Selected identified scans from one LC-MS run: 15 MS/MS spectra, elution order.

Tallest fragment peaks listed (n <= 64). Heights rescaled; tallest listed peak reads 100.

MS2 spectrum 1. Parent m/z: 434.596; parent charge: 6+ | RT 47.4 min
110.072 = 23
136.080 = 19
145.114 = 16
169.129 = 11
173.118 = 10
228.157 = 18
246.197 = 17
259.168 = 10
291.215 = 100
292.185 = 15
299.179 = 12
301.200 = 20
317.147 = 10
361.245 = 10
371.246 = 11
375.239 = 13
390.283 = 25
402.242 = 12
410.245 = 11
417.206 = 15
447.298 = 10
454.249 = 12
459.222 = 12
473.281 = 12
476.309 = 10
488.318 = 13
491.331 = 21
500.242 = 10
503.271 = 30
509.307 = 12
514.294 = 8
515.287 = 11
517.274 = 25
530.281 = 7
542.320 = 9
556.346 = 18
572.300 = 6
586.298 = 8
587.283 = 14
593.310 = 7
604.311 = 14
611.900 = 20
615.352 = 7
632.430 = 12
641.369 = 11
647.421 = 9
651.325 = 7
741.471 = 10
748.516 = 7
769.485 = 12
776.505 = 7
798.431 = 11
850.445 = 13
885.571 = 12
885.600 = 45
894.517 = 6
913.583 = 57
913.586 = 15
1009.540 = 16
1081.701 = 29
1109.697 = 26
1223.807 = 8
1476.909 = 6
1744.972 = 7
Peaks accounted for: 110.072 (H immonium); 291.215 (y_1); 390.283 (y_2); 402.242 (y_7-H2O 2+); 491.331 (y_3); 611.900 (b_7 2+); 647.421 (b_8 2+); 885.600 (a_4); 913.586 (b_4); 1476.909 (b_10-NH3)
Plausible peptides:
* [iTRAQ4plex]-SK[iTRAQ4plex]K[iTRAQ4plex]HPVIAVTGSSGAGTTTVK[iTRAQ4plex], 90%
Mods: an iTRAQ 4-plex tag on the N-terminus, an iTRAQ 4-plex tag on K2, an iTRAQ 4-plex tag on K3 and an iTRAQ 4-plex tag on K21; Monoisotopic mass: 2601.5301 Da; Matched intensity: 28%; Bond coverage: 6 of 20; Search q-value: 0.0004

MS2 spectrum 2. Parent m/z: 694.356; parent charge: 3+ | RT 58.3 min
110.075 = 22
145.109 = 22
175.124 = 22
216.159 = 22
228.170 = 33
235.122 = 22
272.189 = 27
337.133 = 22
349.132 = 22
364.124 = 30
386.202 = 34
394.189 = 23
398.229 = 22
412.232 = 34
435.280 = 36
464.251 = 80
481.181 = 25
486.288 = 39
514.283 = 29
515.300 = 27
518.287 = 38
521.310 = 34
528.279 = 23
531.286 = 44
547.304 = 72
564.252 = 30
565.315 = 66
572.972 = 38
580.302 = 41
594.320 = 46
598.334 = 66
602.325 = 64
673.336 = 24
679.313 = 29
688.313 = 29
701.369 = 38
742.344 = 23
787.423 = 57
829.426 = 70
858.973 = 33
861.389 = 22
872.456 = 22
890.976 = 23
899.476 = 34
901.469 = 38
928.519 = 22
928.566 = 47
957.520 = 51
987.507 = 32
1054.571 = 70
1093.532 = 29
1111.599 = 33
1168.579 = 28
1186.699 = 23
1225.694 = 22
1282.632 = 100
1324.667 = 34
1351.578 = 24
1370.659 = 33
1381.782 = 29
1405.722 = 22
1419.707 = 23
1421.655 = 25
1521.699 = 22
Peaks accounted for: 145.109 (tag ion); 531.286 (y_4); 547.304 (b_4-H2O); 565.315 (b_4); 602.325 (y_5); 957.520 (y_10); 1054.571 (y_11); 1111.599 (y_12); 1282.632 (y_15); 1419.707 (y_16)
Plausible peptides:
* [iTRAQ4plex]-TFATPHGGGGPGAGAVAVQER, 90%
Mods: an iTRAQ 4-plex tag on the N-terminus; Monoisotopic mass: 2080.0572 Da; Matched intensity: 24%; Bond coverage: 8 of 20; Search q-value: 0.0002

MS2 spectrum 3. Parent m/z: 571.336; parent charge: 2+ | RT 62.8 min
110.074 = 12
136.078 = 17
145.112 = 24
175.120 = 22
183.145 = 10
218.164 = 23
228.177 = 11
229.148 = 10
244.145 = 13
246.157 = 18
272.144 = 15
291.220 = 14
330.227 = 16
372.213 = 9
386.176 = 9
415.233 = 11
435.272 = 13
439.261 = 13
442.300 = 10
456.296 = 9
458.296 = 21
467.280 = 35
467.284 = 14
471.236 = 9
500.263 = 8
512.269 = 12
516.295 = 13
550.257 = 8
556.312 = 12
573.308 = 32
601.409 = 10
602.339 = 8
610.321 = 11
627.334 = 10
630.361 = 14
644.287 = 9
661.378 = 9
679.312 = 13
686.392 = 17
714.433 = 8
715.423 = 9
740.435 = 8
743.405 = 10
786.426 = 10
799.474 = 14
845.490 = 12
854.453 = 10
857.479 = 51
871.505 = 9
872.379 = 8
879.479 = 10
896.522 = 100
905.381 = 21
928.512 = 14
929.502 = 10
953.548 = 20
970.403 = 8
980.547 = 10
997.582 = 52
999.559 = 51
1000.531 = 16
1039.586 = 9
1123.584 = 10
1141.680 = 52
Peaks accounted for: 175.120 (y_1); 218.164 (a_1); 246.157 (b_1); 386.176 (y_3-NH3); 456.296 (b_3); 516.295 (y_4); 573.308 (y_5); 686.392 (y_6); 799.474 (y_7); 896.522 (y_8); 1141.680 (prec)
Plausible peptides:
* [iTRAQ4plex]-TPLIGINNR, 99%
Mods: an iTRAQ 4-plex tag on the N-terminus; Monoisotopic mass: 1140.6737 Da; Matched intensity: 29%; Bond coverage: 6 of 8; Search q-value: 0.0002

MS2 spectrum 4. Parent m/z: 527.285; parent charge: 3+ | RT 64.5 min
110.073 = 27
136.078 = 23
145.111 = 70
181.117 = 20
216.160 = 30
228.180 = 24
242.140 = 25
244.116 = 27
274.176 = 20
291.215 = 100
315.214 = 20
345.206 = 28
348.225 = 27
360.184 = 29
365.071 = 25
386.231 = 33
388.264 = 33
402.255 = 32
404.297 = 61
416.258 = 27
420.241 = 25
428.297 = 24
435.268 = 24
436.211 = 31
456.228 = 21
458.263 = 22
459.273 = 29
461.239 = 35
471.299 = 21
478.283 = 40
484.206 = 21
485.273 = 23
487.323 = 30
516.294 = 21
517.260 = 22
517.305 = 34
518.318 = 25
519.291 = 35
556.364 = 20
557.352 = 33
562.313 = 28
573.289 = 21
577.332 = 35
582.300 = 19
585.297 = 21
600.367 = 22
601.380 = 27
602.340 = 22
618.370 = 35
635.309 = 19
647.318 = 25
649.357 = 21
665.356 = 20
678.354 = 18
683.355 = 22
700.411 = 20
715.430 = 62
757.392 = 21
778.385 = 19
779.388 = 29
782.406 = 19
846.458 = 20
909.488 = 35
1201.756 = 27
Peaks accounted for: 291.215 (y_1); 315.214 (b_2); 404.297 (y_2); 428.297 (b_3); 556.364 (b_5)
Plausible peptides:
* [iTRAQ4plex]-AVIAGM[Oxidation]NPM[Oxidation]DLK[iTRAQ4plex], 90%
Mods: an iTRAQ 4-plex tag on the N-terminus, oxidation on M6, oxidation on M9 and an iTRAQ 4-plex tag on K12; Monoisotopic mass: 1578.8353 Da; Matched intensity: 12%; Bond coverage: 5 of 11; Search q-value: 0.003

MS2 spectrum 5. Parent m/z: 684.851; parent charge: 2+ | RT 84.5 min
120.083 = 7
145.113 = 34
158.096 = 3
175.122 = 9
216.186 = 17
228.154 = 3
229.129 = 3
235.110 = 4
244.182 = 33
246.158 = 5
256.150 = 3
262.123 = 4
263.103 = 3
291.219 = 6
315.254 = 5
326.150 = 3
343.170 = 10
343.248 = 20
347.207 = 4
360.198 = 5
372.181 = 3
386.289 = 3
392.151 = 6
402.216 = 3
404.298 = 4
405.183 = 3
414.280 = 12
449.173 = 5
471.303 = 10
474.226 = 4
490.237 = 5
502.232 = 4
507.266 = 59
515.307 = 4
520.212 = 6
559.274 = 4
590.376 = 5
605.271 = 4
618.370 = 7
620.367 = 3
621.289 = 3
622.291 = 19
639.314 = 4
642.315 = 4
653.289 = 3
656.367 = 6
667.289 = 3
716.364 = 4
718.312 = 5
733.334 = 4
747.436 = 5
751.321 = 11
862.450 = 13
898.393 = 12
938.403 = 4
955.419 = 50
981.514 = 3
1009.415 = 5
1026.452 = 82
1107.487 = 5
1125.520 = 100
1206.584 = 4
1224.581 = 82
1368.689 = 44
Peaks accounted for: 120.083 (F immonium); 175.122 (y_1); 216.186 (a_1); 229.129 (y_2-NH3); 244.182 (b_1); 246.158 (y_2); 263.103 (DF internal); 315.254 (a_2); 343.170 (y_3-NH3); 343.248 (b_2); 360.198 (y_3); 386.289 (a_3); 414.280 (b_3); 471.303 (b_4); 490.237 (y_4-NH3); 507.266 (y_4); 590.376 (a_5); 605.271 (y_5-NH3); 618.370 (b_5); 622.291 (y_5); 733.334 (y_6-H2O); 862.450 (b_7); 898.393 (y_7); 938.403 (y_8-NH3); 955.419 (y_8); 1026.452 (y_9); 1125.520 (y_10); 1368.689 (prec)
Plausible peptides:
* [iTRAQ4plex]-VVAGFEDFNAR, 99%
Mods: an iTRAQ 4-plex tag on the N-terminus; Monoisotopic mass: 1367.6955 Da; Matched intensity: 68%; Bond coverage: 10 of 10; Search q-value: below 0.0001

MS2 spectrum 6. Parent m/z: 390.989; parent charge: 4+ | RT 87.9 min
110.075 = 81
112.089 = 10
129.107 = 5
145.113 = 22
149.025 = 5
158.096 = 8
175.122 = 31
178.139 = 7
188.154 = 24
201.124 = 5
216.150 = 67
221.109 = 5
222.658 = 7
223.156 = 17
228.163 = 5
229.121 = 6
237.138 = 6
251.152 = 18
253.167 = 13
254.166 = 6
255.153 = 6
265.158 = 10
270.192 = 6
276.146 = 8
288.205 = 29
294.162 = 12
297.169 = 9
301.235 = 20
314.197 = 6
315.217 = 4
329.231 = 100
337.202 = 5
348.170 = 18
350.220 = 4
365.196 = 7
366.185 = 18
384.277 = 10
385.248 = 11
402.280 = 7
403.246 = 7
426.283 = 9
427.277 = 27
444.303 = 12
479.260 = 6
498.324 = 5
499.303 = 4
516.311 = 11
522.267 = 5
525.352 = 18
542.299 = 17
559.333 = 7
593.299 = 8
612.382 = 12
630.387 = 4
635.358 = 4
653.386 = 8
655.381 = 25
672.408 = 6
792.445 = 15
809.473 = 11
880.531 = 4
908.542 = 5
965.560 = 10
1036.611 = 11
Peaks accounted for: 175.122 (y_1); 188.154 (a_1); 201.124 (LD-CO internal); 216.150 (b_1); 222.658 (y_3 2+); 223.156 (HL-CO internal); 229.121 (LD internal); 251.152 (HL internal); 270.192 (LR internal); 301.235 (a_2); 314.197 (y_2-NH3); 329.231 (b_2); 350.220 (VHL internal); 365.196 (AGVH internal); 426.283 (b_3); 427.277 (y_3-NH3); 444.303 (y_3); 479.260 (HLDL internal); 525.352 (b_4); 542.299 (y_4-NH3); 559.333 (y_4); 655.381 (y_5-NH3); 672.408 (y_5); 792.445 (y_6-NH3); 809.473 (y_6); 908.542 (y_7); 965.560 (y_8); 1036.611 (y_9)
Plausible peptides:
* [iTRAQ4plex]-ALPVAGVHLDLRR, 99%
Mods: an iTRAQ 4-plex tag on the N-terminus; Monoisotopic mass: 1559.9382 Da; Matched intensity: 56%; Bond coverage: 11 of 12; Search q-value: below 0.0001

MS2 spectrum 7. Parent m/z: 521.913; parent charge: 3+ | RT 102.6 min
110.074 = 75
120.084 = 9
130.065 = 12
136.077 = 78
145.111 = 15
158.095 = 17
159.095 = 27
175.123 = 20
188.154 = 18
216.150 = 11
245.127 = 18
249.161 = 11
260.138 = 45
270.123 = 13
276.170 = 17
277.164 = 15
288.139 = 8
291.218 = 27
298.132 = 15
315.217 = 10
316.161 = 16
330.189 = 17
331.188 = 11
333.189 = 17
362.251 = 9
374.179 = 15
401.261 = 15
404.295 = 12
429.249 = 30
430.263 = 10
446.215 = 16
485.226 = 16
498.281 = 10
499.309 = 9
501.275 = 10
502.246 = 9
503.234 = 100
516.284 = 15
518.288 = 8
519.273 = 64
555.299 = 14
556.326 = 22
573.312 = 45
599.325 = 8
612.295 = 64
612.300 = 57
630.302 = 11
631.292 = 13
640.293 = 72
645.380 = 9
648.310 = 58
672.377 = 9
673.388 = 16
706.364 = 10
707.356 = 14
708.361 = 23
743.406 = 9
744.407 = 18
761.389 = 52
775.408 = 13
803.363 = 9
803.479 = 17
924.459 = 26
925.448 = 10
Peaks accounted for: 110.074 (H immonium); 136.077 (Y immonium); 145.111 (tag ion); 158.095 (y_1-NH3); 245.127 (y_2-NH3); 260.138 (b_1); 316.161 (y_3-NH3); 333.189 (y_3); 446.215 (b_2); 485.226 (b_3-H2O); 502.246 (y_4-NH3); 503.234 (b_3); 519.273 (y_4); 612.300 (a_4); 630.302 (y_5-H2O); 631.292 (y_5-NH3); 640.293 (b_4); 648.310 (y_5); 761.389 (y_6); 803.363 (b_5); 924.459 (y_7)
Plausible peptides:
* [iTRAQ4plex]-DWGHYLEWASR, 99%
Mods: an iTRAQ 4-plex tag on the N-terminus; Monoisotopic mass: 1562.7388 Da; Matched intensity: 54%; Bond coverage: 8 of 10; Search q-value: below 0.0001

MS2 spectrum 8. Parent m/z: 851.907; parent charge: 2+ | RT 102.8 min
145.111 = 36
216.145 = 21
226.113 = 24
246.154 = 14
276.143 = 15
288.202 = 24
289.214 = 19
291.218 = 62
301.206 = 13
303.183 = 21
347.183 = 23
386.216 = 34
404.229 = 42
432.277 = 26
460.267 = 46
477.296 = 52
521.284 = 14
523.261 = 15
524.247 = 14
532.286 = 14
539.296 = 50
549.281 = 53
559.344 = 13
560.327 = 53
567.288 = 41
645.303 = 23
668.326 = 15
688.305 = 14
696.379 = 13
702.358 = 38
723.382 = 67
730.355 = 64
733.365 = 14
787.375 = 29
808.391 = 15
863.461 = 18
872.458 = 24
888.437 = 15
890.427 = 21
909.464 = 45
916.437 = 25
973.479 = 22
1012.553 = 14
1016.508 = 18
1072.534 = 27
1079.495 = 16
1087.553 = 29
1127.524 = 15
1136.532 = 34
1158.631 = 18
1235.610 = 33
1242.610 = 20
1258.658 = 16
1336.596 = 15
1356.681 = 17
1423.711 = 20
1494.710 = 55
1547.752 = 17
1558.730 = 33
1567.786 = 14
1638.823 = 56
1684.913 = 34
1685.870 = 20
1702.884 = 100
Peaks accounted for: 145.111 (tag ion); 216.145 (b_1); 291.218 (y_1); 303.183 (b_2); 386.216 (b_3-H2O); 404.229 (b_3); 460.267 (y_2-NH3); 477.296 (y_2); 539.296 (a_4); 549.281 (b_4-H2O); 567.288 (b_4); 702.358 (a_5); 730.355 (b_5); 888.437 (a_6); 916.437 (b_6); 973.479 (y_5); 1079.495 (b_7); 1136.532 (y_6); 1235.610 (y_7-CH4SO)
Plausible peptides:
* [iTRAQ4plex]-ASTYYWYM[Oxidation]WK[iTRAQ4plex], 99%
Mods: an iTRAQ 4-plex tag on the N-terminus, oxidation on M8 and an iTRAQ 4-plex tag on K10; Monoisotopic mass: 1701.8105 Da; Matched intensity: 39%; Bond coverage: 9 of 9; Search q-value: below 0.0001

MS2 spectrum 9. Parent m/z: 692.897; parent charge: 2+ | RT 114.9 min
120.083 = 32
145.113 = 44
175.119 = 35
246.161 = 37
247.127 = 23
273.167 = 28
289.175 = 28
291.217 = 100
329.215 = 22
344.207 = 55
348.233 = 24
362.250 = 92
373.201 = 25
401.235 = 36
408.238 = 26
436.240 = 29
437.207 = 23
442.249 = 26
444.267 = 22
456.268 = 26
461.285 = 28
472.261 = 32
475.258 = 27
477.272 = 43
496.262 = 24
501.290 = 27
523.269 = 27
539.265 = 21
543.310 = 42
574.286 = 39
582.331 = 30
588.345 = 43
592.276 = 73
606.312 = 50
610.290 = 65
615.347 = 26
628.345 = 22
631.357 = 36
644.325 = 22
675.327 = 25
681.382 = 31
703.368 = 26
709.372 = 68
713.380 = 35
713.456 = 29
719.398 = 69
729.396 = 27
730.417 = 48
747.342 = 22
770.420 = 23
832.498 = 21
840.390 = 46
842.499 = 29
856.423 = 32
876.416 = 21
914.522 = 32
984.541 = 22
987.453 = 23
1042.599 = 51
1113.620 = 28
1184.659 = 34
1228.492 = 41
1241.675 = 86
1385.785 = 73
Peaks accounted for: 175.119 (y_1); 246.161 (y_2); 273.167 (b_2); 344.207 (b_3); 444.267 (a_5); 472.261 (b_5); 543.310 (b_6); 842.499 (y_8)
Plausible peptides:
* [iTRAQ4plex]-GAAGAALGALLEAR, 90%
Mods: an iTRAQ 4-plex tag on the N-terminus; Monoisotopic mass: 1383.7956 Da; Matched intensity: 12%; Bond coverage: 6 of 13; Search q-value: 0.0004

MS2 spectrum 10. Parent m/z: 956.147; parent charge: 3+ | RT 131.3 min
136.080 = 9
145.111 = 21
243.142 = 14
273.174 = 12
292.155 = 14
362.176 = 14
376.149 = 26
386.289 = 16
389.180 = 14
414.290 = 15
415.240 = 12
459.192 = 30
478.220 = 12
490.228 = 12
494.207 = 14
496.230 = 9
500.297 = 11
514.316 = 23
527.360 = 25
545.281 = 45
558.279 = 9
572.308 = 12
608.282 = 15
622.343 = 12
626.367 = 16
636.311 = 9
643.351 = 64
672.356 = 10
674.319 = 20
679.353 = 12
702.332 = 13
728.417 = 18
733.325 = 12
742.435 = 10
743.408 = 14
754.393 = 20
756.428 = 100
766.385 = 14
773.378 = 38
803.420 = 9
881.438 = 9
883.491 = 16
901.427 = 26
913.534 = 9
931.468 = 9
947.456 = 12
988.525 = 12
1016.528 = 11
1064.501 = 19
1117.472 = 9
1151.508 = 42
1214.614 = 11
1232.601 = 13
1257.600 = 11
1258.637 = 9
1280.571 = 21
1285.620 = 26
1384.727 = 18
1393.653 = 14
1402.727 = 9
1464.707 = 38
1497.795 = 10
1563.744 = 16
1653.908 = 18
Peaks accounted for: 376.149 (PYD internal); 514.316 (b_4); 545.281 (y_5); 643.351 (b_5); 674.319 (y_6); 756.428 (b_6); 773.378 (y_7); 1064.501 (y_9); 1214.614 (b_10-H2O); 1232.601 (y_23-NH3 2+); 1280.571 (y_11); 1384.727 (b_12-H2O); 1393.653 (y_12); 1402.727 (b_12); 1464.707 (y_13)
Plausible peptides:
* [iTRAQ4plex]-QLGAELPYDTAVAIESYQVEGGQQR, 90%
Mods: an iTRAQ 4-plex tag on the N-terminus; Monoisotopic mass: 2865.4267 Da; Matched intensity: 39%; Bond coverage: 10 of 24; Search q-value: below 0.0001

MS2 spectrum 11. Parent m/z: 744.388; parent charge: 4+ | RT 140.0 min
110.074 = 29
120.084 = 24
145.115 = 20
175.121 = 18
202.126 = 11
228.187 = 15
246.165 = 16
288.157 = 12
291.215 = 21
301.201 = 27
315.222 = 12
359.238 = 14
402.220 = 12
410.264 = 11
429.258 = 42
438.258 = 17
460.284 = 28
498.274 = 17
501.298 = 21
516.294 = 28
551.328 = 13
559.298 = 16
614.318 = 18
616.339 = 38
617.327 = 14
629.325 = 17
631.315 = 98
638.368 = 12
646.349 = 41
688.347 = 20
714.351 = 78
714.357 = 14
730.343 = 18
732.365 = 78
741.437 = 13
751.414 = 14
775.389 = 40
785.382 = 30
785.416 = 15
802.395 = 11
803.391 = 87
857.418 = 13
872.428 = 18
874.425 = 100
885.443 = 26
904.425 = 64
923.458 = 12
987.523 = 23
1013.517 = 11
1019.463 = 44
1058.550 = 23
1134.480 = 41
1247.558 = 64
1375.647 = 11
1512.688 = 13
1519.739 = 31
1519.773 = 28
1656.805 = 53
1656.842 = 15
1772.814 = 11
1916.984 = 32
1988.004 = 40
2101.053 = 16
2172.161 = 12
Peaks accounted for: 110.074 (H immonium); 120.084 (F immonium); 175.121 (y_1); 359.238 (y_3); 410.264 (HK[iTRAQ4plex] internal); 429.258 (b_3); 460.284 (y_4); 498.274 (b_4-H2O); 516.294 (b_4); 616.339 (K[iTRAQ4plex]LDD internal); 629.325 (y_6-NH3); 631.315 (b_5); 638.368 (HK[iTRAQ4plex]LD internal); 646.349 (y_6); 714.351 (b_6-H2O); 732.365 (b_6); 775.389 (y_7); 785.382 (b_7-H2O); 803.391 (b_7); 857.418 (b_8-NH3); 874.425 (b_8); 904.425 (y_8); 987.523 (b_9); 1019.463 (y_9); 1058.550 (b_10); 1134.480 (y_10); 1247.558 (y_11); 1519.773 (y_12); 1656.842 (y_13); 1916.984 (y_15); 1988.004 (y_16); 2172.161 (y_18)
Plausible peptides:
* [iTRAQ4plex]-GLNSDTAALAFLHK[iTRAQ4plex]LDDEEGETLAR, 99%
Mods: an iTRAQ 4-plex tag on the N-terminus and an iTRAQ 4-plex tag on K14; Monoisotopic mass: 2973.5287 Da; Matched intensity: 69%; Bond coverage: 19 of 24; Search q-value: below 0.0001

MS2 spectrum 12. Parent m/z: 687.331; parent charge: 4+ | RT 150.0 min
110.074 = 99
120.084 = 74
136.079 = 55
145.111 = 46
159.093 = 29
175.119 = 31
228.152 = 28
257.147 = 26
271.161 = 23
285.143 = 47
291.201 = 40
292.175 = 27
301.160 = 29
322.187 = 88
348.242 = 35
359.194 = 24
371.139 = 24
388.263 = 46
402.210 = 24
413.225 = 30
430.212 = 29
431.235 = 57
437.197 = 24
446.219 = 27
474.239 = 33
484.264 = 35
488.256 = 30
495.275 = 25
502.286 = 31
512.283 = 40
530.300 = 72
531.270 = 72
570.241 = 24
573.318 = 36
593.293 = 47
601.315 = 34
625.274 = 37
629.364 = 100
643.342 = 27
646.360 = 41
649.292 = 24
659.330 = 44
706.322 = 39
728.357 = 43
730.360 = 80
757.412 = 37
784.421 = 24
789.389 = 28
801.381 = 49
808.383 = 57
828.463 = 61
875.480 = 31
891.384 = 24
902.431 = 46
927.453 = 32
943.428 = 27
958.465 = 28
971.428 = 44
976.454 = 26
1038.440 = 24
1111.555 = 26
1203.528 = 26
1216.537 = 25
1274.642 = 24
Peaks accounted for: 120.084 (F immonium); 159.093 (W immonium); 175.119 (y_1); 413.225 (b_3-H2O); 431.235 (b_3); 474.239 (y_4); 512.283 (b_4-H2O); 530.300 (b_4); 531.270 (y_5); 629.364 (b_5); 659.330 (y_6); 730.360 (y_7); 757.412 (b_6); 801.381 (y_8); 828.463 (b_7); 902.431 (y_9); 1203.528 (y_11)
Plausible peptides:
* [iTRAQ4plex]-NATVVQAVNAVFNADWTAAQGGNQR, 90%
Mods: an iTRAQ 4-plex tag on the N-terminus; Monoisotopic mass: 2745.3705 Da; Matched intensity: 35%; Bond coverage: 13 of 24; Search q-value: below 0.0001

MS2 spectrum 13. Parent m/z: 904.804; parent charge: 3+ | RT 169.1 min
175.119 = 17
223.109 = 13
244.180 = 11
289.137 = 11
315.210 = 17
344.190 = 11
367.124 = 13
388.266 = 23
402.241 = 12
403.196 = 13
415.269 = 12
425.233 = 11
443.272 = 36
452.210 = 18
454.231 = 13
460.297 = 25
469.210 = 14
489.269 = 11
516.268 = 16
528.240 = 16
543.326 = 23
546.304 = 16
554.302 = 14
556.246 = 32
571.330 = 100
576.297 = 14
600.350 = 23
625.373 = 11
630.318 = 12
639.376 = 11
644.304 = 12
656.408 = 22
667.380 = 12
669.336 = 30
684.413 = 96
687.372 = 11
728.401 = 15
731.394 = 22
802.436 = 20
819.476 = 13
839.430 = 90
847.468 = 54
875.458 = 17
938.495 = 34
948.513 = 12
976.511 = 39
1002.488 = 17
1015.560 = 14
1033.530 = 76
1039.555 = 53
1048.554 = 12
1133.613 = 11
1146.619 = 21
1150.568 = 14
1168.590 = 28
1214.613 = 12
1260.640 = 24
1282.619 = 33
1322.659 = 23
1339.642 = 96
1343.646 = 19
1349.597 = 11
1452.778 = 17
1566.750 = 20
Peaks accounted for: 175.119 (y_1); 244.180 (b_1); 289.137 (y_2-NH3); 315.210 (b_2); 415.269 (a_3); 443.272 (b_3); 469.210 (y_3); 554.302 (b_4-NH3); 556.246 (y_4); 571.330 (b_4); 576.297 (y_10-NH3 2+); 667.380 (b_5-NH3); 669.336 (y_5); 684.413 (b_5); 819.476 (a_6); 839.430 (y_7); 847.468 (b_6); 938.495 (y_8); 948.513 (a_7); 976.511 (b_7); 1033.530 (b_8); 1039.555 (y_9); 1146.619 (b_9); 1150.568 (y_10-H2O); 1168.590 (y_10); 1260.640 (b_10); 1282.619 (y_11); 1322.659 (y_12-NH3); 1339.642 (y_12); 1452.778 (y_13); 1566.750 (y_14)
Plausible peptides:
* [iTRAQ4plex]-VAQQLYEGINIGNETVGLISYMR, 99%
Mods: an iTRAQ 4-plex tag on the N-terminus; Monoisotopic mass: 2711.4074 Da; Matched intensity: 68%; Bond coverage: 20 of 22; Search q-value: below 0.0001

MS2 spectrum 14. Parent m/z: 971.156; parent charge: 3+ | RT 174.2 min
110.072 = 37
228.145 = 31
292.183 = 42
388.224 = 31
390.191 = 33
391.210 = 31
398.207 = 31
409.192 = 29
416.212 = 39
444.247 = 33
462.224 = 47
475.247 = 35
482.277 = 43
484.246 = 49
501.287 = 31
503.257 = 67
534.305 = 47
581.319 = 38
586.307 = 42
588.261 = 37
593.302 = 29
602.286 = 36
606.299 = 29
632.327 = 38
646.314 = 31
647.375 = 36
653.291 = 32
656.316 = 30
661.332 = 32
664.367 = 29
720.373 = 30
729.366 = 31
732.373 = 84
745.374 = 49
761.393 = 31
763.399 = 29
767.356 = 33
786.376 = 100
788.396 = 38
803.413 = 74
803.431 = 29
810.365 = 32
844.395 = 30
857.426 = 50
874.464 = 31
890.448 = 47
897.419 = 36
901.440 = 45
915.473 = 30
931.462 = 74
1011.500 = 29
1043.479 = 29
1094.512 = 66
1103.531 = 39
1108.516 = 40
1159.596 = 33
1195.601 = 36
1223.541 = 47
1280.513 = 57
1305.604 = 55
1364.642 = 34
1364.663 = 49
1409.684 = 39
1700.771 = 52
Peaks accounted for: 110.072 (H immonium); 292.183 (b_1); 534.305 (b_3); 890.448 (y_8); 1011.500 (b_17 2+); 1094.512 (y_10); 1305.604 (y_12-NH3); 1409.684 (y_13); 1700.771 (y_16)
Plausible peptides:
* [iTRAQ4plex]-FIEILNAHEGSFSVEGFGAVVEEMR, 90%
Mods: an iTRAQ 4-plex tag on the N-terminus; Monoisotopic mass: 2910.4344 Da; Matched intensity: 16%; Bond coverage: 6 of 24; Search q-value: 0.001

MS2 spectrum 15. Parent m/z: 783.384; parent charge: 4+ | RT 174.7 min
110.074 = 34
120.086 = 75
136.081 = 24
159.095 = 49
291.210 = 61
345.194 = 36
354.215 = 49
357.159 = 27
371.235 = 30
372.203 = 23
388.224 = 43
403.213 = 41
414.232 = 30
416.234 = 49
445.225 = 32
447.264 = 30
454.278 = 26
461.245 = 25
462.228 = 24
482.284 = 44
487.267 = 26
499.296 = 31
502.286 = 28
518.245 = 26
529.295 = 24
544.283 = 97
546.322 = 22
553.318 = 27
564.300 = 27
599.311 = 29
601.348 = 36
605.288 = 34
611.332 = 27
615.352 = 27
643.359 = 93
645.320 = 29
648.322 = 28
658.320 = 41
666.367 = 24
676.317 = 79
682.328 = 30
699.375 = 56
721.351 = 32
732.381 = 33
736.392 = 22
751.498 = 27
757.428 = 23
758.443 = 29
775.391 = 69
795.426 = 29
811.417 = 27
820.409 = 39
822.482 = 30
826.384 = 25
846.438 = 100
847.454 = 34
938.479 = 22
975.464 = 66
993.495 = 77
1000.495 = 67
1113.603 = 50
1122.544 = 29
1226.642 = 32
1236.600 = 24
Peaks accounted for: 110.074 (H immonium); 345.194 (b_2); 354.215 (y_3-NH3); 357.159 (PMQ internal); 371.235 (y_3); 388.224 (a_3); 416.234 (b_3); 487.267 (b_4); 499.296 (y_4); 544.283 (b_5); 643.359 (b_6); 699.375 (y_6); 826.384 (y_14-NH3 2+); 846.438 (y_7); 1226.642 (b_11); 1236.600 (y_10)
Plausible peptides:
* [iTRAQ4plex]-AEAAGVPMQINHVPGMFGWFFAEQPVR, 90%
Mods: an iTRAQ 4-plex tag on the N-terminus; Monoisotopic mass: 3129.5439 Da; Matched intensity: 30%; Bond coverage: 11 of 26; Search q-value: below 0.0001

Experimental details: The analysed material came from Acidithiobacillus ferrooxidans ATCC 53993. Conditions of this sample: strain: ATCC 53993; material: cells; itraq mix: control (114), adapted to 100 mM CdSO4 (115), 60 min shock in 75 mM CdSO4 (116). Digestion of the proteins employed trypsin. Instrument of acquisition: TripleTOF 5600.